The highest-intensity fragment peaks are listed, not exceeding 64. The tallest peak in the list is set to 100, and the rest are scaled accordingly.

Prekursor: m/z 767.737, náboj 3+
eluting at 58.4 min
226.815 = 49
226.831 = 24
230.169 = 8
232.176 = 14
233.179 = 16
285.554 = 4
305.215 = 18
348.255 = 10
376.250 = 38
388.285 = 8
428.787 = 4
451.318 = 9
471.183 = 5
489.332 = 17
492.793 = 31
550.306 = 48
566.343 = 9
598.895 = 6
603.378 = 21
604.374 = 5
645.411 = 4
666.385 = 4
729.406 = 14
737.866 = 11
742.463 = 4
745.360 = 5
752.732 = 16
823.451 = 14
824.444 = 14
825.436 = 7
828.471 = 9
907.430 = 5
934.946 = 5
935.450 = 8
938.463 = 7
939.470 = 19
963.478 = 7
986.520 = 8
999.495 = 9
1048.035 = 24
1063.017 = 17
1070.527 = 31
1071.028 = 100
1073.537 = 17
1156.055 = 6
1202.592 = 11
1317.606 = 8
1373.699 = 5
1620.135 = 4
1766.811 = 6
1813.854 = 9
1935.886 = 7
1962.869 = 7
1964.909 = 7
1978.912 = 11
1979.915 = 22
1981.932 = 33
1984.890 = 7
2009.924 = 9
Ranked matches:
* (tmtpro)-AINYGYTDDRVYS(fo)K(tmtpro) 0.90
Modified residues: a TMTpro tag on the N-terminus, formylation on S13 and a TMTpro tag on K14
Formula: C91[13C]14H159N21[15N]4O32
Matched intensity: 35%
Bond coverage: 11 of 13
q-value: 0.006
Explained peaks:
226.815 = 49 (?)
226.831 = 24 (?)
230.169 = 8 (?)
232.176 = 14 (?)
233.179 = 16 (?)
285.554 = 4 (?)
305.215 = 18 (whole tag)
348.255 = 10 (a1)
376.250 = 38 (b1)
388.285 = 8 (?)
428.787 = 4 (?)
451.318 = 9 (y1)
471.183 = 5 (?)
489.332 = 17 (b2)
492.793 = 31 (y5++)
550.306 = 48 (y6++)
566.343 = 9 (y2)
598.895 = 6 (?)
603.378 = 21 (b3)
604.374 = 5 (?)
645.411 = 4 (?)
666.385 = 4 (?)
729.406 = 14 (y3)
737.866 = 11 (?)
742.463 = 4 (?)
745.360 = 5 (?)
752.732 = 16 (?)
823.451 = 14 (b5)
824.444 = 14 (?)
825.436 = 7 (?)
828.471 = 9 (y4)
907.430 = 5 (?)
934.946 = 5 (?)
935.450 = 8 (?)
938.463 = 7 (?)
939.470 = 19 (?)
963.478 = 7 (y13++)
986.520 = 8 (b6)
999.495 = 9 (?)
1048.035 = 24 (?)
1063.017 = 17 (?)
1070.527 = 31 (b7-NH3)
1071.028 = 100 (?)
1073.537 = 17 (?)
1156.055 = 6 (?)
1202.592 = 11 (b8)
1317.606 = 8 (b9)
1373.699 = 5 (?)
1620.135 = 4 (?)
1766.811 = 6 (?)
1813.854 = 9 (?)
1935.886 = 7 (?)
1962.869 = 7 (?)
1964.909 = 7 (?)
1978.912 = 11 (?)
1979.915 = 22 (?)
1981.932 = 33 (?)
1984.890 = 7 (?)
2009.924 = 9 (?)

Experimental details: Protease used: trypsin. The data come from Orbitrap Fusion Lumos.